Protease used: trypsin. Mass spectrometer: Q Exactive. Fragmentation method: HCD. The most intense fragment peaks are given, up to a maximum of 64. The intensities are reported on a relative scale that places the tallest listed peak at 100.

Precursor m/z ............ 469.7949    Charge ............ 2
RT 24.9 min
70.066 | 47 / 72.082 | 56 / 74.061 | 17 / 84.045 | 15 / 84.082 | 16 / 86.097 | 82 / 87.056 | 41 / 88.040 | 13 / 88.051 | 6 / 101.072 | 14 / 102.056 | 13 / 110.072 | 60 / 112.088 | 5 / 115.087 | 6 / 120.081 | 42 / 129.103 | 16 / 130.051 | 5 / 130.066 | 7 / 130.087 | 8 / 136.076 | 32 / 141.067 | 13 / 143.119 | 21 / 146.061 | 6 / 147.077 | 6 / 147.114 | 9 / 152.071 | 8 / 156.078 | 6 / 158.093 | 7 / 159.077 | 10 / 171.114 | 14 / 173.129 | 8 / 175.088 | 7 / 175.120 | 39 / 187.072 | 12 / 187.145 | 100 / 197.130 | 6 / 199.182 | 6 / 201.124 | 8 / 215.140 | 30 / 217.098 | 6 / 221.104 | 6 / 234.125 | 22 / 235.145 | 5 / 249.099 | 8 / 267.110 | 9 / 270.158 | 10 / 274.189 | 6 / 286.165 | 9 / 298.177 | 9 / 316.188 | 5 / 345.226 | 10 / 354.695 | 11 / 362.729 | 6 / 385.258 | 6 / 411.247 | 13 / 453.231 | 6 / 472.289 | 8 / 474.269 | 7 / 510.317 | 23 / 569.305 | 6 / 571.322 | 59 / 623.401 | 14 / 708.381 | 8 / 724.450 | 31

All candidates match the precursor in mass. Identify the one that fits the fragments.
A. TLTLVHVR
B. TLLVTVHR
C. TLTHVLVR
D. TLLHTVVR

TLTLVHVR, choice A. b and y ions matched: 9 for A, 5 for B, 7 for C and 5 for D.

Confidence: 99%
Matched peaks:
- 175.120: y1
- 274.189: y2
- 411.247: y3
- 510.317: y4
- 623.401: y5
- 724.450: y6
- 362.729: y6++
- 215.140: b2
- 316.188: b3
- 158.093: y1-NH3
- 197.130: b2-H2O
- 298.177: b3-H2O
- 74.061: a1
- 187.145: a2
- 72.082: imm V
- 86.097: imm L/I
- 110.072: imm H
- 112.088: imm R-NH3